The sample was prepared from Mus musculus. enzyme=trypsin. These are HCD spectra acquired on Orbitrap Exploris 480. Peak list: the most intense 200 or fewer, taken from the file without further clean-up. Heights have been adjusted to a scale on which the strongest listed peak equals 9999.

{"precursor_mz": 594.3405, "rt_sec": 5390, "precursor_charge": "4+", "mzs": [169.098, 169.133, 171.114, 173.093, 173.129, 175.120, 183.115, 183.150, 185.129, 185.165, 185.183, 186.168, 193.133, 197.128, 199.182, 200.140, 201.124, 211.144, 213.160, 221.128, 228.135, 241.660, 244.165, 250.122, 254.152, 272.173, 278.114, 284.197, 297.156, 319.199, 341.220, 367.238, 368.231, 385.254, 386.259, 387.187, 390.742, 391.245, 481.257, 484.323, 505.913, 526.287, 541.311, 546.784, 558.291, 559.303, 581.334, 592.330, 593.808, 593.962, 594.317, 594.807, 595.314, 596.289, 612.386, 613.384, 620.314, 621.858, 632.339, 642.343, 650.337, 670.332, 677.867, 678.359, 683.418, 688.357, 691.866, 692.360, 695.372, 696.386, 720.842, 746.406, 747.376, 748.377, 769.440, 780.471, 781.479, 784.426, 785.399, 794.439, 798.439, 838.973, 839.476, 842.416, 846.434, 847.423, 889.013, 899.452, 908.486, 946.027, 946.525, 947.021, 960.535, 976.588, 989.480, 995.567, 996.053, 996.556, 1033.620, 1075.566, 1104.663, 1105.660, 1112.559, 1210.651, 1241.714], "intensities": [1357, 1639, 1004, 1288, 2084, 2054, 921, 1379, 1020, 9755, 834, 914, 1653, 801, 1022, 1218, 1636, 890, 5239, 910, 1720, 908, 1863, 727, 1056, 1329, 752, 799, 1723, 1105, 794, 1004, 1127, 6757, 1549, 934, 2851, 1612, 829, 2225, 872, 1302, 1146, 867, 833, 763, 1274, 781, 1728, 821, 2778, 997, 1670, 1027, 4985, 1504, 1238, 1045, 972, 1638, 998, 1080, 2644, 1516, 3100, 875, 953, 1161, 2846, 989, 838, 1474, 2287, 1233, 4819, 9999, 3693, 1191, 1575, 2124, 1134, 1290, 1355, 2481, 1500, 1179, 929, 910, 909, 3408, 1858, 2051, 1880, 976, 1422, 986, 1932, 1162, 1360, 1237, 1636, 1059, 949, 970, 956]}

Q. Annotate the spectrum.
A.
175.120  y(1) +R
385.254  y(3) +PL
193.133  y(3) 2+
484.323  y(4) +V
612.386  y(5) +Q
683.418  y(6) +A
780.471  y(7) +P
390.742  y(7) 2+
976.588  y(9) +PV
1033.620  y(10) +G
1104.663  y(11) +A
1241.714  y(12) +H
838.973  y(16) 2+
213.160  b(2) +VL
284.197  b(3) +A
946.027  b(19) 2+
995.567  b(20) 2+ +V
696.386  b(21) 3+ +P
368.231  y(3)-NH3
367.238  b(4)-H2O
581.334  b(6)-H2O
794.439  b(8)-H2O
185.165  a(2)
169.098  internal PA
169.133  internal PV-CO
173.093  internal AT
173.129  internal TV-CO
183.115  internal TV-H2O
183.150  internal PL-CO
185.129  internal LA
197.128  internal PV
201.124  internal TV
211.144  internal PL
254.152  internal GPV
297.156  internal PAQ
387.187  internal ATVD
186.168  a(2) isotope
386.259  y(3) isotope
391.245  y(7) 2+ isotope
613.384  y(5) isotope
781.479  y(7) isotope
839.476  y(16) 2+ isotope
946.525  b(19) 2+ isotope
947.021  b(19) 2+ 2nd isotope
1105.660  y(11) isotope

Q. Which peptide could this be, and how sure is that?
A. {"VLATVDVNLAHHAGPVPAQVPLR": "firm, 99%"}
Another precursor seems to contribute: VAGHSLGYGFVNYVTAK/3 at m/z 594.98, with b(2) 171.114, b(3) 228.135, y(3) 319.199, y(6) 695.372, b(8) 785.399, b(9) 842.416, b(10) 989.480